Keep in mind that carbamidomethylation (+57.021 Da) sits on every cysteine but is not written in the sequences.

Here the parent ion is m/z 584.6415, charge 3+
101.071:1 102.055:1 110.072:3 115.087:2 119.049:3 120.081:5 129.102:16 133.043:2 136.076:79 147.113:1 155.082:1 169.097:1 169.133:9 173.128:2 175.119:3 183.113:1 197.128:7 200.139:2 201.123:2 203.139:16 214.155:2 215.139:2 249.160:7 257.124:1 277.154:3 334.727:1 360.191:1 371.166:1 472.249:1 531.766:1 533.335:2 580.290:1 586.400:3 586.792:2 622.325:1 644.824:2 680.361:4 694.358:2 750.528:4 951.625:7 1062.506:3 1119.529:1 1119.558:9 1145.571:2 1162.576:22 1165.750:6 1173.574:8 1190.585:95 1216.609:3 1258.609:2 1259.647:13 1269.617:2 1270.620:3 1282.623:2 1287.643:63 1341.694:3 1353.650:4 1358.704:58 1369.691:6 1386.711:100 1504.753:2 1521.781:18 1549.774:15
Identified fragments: y2 +LA (203.139), b10²⁺ (531.766), b11 +G (1119.558), b12 +A (1190.585), b13 +P (1287.643), b14 +V (1386.711), b15 +Y (1549.774), b2-NH3 (169.097), b12-NH3 (1173.574), b12-H2O²⁺ (586.792), b13-NH3 (1270.620), b14-NH3 (1369.691), a13 (1259.647), a15 (1521.781), internal PV-CO (169.133), internal PV (197.128), internal YL-CO (249.160), internal GAGA (257.124), internal YL (277.154), internal PVY (360.191), internal SERV (472.249), imm. E (102.055), imm. Y (136.076)
Top candidate: KGNYSERVGAGAPVYLA, 90%
Theoretical neutral mass: 1750.9002 Da
Intensity explained: 71%
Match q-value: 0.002
Residues whose order the peaks leave open: K1-A10, L16-A17

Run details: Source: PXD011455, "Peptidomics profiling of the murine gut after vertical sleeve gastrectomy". The sample material stems from Mus musculus. Sample details: extract: 80% acetonitrile supernatant, HLB solid phase extraction, reduced and alkylated peptides. No protease digestion was performed before the peptides were measured. Which instrument? Q Exactive.